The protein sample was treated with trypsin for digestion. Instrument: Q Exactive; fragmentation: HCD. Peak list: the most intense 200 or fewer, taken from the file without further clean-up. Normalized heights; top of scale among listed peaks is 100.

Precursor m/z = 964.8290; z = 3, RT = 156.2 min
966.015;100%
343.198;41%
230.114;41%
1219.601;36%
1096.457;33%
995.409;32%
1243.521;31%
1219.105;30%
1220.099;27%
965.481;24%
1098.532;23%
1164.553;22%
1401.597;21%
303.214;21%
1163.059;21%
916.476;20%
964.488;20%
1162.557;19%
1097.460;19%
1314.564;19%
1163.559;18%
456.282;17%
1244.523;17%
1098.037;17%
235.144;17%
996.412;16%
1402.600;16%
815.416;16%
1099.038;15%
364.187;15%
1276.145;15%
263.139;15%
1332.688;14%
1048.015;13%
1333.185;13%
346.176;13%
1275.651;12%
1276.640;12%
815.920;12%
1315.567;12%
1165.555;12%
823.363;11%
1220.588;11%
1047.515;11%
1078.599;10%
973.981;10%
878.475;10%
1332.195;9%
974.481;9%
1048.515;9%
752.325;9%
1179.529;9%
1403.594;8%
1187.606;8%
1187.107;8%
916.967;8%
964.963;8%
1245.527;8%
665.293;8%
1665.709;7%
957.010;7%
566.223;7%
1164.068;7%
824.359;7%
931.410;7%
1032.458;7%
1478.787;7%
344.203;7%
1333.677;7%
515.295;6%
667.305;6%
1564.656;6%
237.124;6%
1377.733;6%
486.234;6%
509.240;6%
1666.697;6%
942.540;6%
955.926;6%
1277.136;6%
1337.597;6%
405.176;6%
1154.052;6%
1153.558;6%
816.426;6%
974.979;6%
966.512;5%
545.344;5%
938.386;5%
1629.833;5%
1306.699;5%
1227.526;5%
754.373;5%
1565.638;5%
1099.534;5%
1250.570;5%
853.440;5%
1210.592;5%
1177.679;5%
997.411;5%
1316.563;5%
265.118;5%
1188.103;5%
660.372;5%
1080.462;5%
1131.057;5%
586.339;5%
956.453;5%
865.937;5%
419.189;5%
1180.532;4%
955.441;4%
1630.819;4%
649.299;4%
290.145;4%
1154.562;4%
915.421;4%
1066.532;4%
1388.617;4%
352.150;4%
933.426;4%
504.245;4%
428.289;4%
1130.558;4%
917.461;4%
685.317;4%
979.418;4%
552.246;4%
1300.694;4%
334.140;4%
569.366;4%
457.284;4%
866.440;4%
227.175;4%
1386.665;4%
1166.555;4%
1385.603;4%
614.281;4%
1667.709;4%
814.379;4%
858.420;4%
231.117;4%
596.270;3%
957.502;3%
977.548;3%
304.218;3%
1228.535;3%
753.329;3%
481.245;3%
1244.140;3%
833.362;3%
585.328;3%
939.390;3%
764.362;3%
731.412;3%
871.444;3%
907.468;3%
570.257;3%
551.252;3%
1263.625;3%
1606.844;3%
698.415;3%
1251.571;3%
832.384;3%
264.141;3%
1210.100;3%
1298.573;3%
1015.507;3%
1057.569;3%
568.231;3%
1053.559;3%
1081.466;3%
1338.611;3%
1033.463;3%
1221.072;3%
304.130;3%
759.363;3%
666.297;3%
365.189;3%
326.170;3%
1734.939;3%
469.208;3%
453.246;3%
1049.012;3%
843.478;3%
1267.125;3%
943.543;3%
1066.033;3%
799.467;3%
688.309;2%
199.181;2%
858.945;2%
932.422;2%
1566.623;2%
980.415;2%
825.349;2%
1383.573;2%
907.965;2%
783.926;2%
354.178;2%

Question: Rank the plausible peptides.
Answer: TQLILETFDTTPQM[Oxidation]TVDVEKAPDKR
Certainty: 99%

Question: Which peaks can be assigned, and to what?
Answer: b2 = 230.114; b2 M+1 = 231.117; y2 = 303.214; y2 M+1 = 304.218; b3-NH3 = 326.170; b3 = 343.198; b3 M+1 = 344.203; a4 = 428.289; b4 = 456.282; b4 M+1 = 457.284; y4 = 515.295; b5 = 569.366; y5 = 586.339; b6 = 698.415; b7 = 799.467; y14++ = 815.416; y14++ M+1 = 815.920; y14++ M+2 = 816.426; y7 = 843.478; y15++ = 865.937; y15++ M+1 = 866.440; y16-H2O++ = 907.468; y16-H2O++ M+1 = 907.965; y16++ = 916.476; y8 = 942.540; y8 M+1 = 943.543; y17++ = 973.981; y17++ M+1 = 974.481; y17++ M+2 = 974.979; y18++ = 1047.515; y18++ M+1 = 1048.015; y18++ M+2 = 1048.515; y18++ M+3 = 1049.012; y9 = 1057.569; y19-CH4SO++ = 1066.033; y19-CH4SO++ M+1 = 1066.532; y19++ = 1098.037; y19++ M+1 = 1098.532; y19++ M+2 = 1099.038; y19++ M+3 = 1099.534; y20-CH4SO++ = 1130.558; y20-CH4SO++ M+1 = 1131.057; y20-H2O++ = 1153.558; y20-H2O++ M+1 = 1154.052; y20-H2O++ M+2 = 1154.562; y20++ = 1162.557; y20++ M+1 = 1163.059; y20++ M+2 = 1163.559; y20++ M+3 = 1164.068; y21-CH4SO++ = 1187.107; y21-CH4SO++ M+1 = 1187.606; y21-CH4SO++ M+2 = 1188.103; y21-H2O++ = 1210.100; y21-NH3++ = 1210.592; y21++ = 1219.105; y21++ M+1 = 1219.601; y21++ M+2 = 1220.099; y22-NH3++ = 1267.125; y22++ = 1275.651; y22++ M+1 = 1276.145; y22++ M+2 = 1276.640; y22++ M+3 = 1277.136; y23++ = 1332.195; y23++ M+1 = 1332.688; y23++ M+2 = 1333.185; y23++ M+3 = 1333.677; y14 = 1629.833
Probably mixed in: YVTYSAFTGDASVM[Oxidation]EDR [z=2] - b2 = 263.139; y2 = 290.145; b3 = 364.187; y3 = 419.189; y4 = 566.223; b5 = 614.281; y5 = 665.293; b6 = 685.317; y6 = 752.325; y7 = 823.363; b7 = 832.384; y8 = 938.386; y9 = 995.409; y10 = 1096.457; y11 = 1243.521; y12 = 1314.564; y13 = 1401.597; y14 = 1564.656; y15 = 1665.709